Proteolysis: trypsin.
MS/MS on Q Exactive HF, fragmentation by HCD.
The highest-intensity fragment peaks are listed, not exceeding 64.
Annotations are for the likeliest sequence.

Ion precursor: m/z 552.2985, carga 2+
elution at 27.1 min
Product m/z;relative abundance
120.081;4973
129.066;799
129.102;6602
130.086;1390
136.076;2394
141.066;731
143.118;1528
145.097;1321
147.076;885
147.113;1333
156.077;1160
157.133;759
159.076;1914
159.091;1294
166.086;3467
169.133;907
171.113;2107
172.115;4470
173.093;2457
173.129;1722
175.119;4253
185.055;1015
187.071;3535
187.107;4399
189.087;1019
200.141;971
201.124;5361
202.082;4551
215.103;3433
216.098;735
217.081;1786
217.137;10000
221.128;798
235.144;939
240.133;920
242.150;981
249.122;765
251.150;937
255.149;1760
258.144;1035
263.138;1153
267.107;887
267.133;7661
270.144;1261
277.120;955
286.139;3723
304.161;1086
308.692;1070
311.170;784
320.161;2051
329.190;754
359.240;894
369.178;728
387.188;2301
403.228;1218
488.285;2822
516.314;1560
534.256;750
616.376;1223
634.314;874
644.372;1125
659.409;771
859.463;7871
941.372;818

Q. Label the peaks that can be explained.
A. {"175.12": "y1", "304.16": "y2", "403.23": "y3", "516.31": "y4", "644.37": "y5", "859.46": "y7", "217.14": "a2"}

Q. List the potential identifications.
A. MISQQLVER, probability 99%